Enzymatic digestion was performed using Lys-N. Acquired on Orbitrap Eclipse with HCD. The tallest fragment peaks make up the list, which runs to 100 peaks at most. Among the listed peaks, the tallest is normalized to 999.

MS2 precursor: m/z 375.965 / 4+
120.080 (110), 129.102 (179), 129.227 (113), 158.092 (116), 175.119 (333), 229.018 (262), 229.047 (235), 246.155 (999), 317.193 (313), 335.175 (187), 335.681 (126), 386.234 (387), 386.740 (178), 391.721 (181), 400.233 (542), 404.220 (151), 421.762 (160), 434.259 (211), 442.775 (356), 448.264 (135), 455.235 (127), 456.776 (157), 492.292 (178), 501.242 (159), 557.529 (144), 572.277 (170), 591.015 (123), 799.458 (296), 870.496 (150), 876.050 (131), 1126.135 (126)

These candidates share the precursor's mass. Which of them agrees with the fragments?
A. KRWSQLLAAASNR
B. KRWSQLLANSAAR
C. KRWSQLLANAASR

KRWSQLLANSAAR, candidate B.

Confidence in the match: almost certain, 99%
Peaks accounted for:
y1-NH3 158.092
y1 175.119
y2 246.155
y3 317.193
b5-NH3²⁺ 335.175
b6-NH3²⁺ 391.721
b6²⁺ 400.233
y4 404.220
b7-NH3²⁺ 448.264
b7²⁺ 456.776
b8²⁺ 492.292
y5-NH3 501.242
y6-NH3 572.277
b6 799.458